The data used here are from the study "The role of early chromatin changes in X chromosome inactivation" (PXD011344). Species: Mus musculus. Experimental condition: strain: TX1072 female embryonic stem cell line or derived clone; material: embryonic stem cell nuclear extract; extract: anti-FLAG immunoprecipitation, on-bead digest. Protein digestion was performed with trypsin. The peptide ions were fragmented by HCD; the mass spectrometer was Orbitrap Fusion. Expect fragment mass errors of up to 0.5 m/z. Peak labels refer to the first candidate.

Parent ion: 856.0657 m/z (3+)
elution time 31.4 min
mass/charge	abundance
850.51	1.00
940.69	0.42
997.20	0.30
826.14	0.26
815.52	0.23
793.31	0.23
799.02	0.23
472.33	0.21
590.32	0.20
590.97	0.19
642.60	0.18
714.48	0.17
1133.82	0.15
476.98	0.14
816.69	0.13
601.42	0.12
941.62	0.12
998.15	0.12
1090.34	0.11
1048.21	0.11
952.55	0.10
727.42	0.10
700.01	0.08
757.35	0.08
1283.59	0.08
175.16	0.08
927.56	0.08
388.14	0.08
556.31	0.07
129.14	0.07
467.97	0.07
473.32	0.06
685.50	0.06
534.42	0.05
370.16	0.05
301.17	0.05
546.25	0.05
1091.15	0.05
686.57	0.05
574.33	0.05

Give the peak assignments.
175.16 (y1 +R) | 472.33 (y4 +PLS) | 601.42 (y5 +E) | 714.48 (y6 +I) | 815.52 (y7 +T) | 952.55 (y8 +H) | 476.98 (y8²⁺) | 534.42 (y9²⁺ +D) | 700.01 (y12²⁺ +DSE) | 757.35 (y13²⁺ +D) | 826.14 (y14²⁺ +H) | 940.69 (y16²⁺ +TK) | 997.20 (y17²⁺ +I) | 1090.34 (y18²⁺ +W) | 727.42 (y18³⁺) | 1133.82 (y19²⁺ +S) | 301.17 (b3 +GDQ) | 388.14 (b4 +S) | 574.33 (b5 +W) | 1048.21 (b18²⁺) | 370.16 (b4-H2O) | 556.31 (b5-H2O) | 546.25 (a5) | 642.60 (y11²⁺ or b11²⁺) | 799.02 (b14-H2O²⁺ or y20³⁺) | 1283.59 (b11 or y11) | 850.51 (precursor-H2O³⁺) | 473.32 (y4 M+1) | 816.69 (y7 M+1)

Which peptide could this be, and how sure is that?
GDQSWITKHDDSEDHTIEPLSR
Assignment confidence: 0.99

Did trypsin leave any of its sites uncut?
Yes, 1; the enzyme did not cut after K8.

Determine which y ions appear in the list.
y1, y4, y5, y6, y7, y8, y9, y12, y13, y14, y16, y17, y18 and y19.